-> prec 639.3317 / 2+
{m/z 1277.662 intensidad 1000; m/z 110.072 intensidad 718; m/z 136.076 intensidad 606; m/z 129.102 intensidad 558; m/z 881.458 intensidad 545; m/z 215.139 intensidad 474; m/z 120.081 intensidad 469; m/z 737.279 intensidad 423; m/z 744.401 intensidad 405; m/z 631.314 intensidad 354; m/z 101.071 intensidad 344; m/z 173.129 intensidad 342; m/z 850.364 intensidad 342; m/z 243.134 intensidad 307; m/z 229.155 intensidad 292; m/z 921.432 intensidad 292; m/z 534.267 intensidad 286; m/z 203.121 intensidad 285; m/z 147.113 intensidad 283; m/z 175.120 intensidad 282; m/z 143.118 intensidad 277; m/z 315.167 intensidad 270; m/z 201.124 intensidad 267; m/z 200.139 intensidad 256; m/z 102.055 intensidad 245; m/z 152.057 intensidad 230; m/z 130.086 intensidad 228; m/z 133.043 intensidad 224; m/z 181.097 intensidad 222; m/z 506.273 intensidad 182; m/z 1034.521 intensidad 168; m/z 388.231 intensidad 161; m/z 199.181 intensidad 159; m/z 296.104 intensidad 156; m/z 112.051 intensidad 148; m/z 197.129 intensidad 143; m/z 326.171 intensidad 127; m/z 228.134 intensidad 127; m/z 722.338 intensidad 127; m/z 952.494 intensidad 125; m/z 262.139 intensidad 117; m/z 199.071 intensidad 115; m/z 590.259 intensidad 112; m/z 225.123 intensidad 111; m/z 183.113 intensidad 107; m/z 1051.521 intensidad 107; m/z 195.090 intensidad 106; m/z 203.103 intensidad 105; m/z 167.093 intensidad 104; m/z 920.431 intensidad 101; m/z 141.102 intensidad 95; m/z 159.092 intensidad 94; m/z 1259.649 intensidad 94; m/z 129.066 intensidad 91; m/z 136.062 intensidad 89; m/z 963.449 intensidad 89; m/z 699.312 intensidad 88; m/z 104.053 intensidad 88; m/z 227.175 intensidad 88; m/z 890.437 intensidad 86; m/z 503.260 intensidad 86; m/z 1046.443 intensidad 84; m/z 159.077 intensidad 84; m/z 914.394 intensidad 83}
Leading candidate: (-17.03)-QLTAHLQDVNR, 0.99
Monoisotopic mass: 1276.6524 Da | Mass error: -2.8 ppm | Protein: Dynactin subunit 1 (Dctn1, O08788) | Organism: Mus musculus | Measured neutral mass: 1276.649 Da | Stretches of unproven order: Q1-L2, V9-N10
Annotated peaks: y1 +R at 175.120; y3 +VN at 388.231; y4 +D at 503.260; y5 +Q at 631.314; y6 +L at 744.401; y7 +H at 881.458; y8 +A at 952.494; b2 +(-17.03)-QL at 225.123; b3 +T at 326.171; b5 +AH at 534.267; b8 +LQD at 890.437; a2 at 197.129; a5 at 506.273; precursor at 1277.662; immonium Q at 101.071; immonium H at 110.072

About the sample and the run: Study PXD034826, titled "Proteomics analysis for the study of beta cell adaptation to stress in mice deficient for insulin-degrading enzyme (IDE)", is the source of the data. Organism(s): Mus musculus. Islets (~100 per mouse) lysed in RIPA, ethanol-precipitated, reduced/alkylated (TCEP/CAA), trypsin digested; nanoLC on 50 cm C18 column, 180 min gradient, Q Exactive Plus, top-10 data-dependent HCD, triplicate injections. Recorded for this sample: strain: NOD; material: pancreatic islets. Proteins were proteolysed with trypsin. Charge deconvolution was applied to those fragments whose charge was readable.